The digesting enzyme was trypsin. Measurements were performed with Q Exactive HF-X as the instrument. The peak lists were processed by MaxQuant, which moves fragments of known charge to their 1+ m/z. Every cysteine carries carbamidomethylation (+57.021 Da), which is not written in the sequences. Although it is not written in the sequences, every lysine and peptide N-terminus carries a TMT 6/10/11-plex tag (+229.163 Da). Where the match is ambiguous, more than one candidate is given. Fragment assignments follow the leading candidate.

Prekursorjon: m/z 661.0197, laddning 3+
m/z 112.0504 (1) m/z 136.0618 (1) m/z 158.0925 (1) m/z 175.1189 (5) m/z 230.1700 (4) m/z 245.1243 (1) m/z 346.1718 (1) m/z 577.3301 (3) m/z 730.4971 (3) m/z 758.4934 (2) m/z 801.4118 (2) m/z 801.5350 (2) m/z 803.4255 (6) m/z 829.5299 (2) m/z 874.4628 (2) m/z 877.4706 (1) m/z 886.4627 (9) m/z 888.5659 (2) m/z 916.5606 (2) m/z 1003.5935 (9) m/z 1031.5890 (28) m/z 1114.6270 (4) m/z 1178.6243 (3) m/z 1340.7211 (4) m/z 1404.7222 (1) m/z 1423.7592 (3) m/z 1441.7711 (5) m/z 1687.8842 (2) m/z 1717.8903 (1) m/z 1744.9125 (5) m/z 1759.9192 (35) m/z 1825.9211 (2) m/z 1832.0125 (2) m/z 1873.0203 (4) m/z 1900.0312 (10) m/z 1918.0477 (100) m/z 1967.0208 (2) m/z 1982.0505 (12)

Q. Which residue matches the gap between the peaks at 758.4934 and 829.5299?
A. The peaks are 71.0365 apart, matching alanine (A) with residue mass 71.0371.

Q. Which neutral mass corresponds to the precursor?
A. Taking the proton mass 1.00728 off the m/z and then multiplying by 3 gives 1980.037 Da.

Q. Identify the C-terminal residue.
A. It is arginine (R).

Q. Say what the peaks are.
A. 158.0925 is y1-NH3; 175.1189 is y1; 230.1700 is whole tag; 245.1243 is y2-NH3; 346.1718 is y3-NH3; 577.3301 is y5; 730.4971 is a3; 758.4934 is b3; 801.4118 is b11-NH3(2+); 801.5350 is a4; 803.4255 is y7; 829.5299 is b4; 886.4627 is y8-CH4SO; 888.5659 is a5; 916.5606 is b5; 1003.5935 is a6; 1031.5890 is b6; 1114.6270 is b7-CH4SO; 1178.6243 is b7; 1340.7211 is b9-CH4SO; 1404.7222 is b9; 1441.7711 is b10-CH4SO

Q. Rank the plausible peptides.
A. GKNASDM[+15.9949]PETITSR
ID confidence: 99%
Runners-up: n/a

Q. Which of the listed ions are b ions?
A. b3, b4, b5, b6, b7 and b9.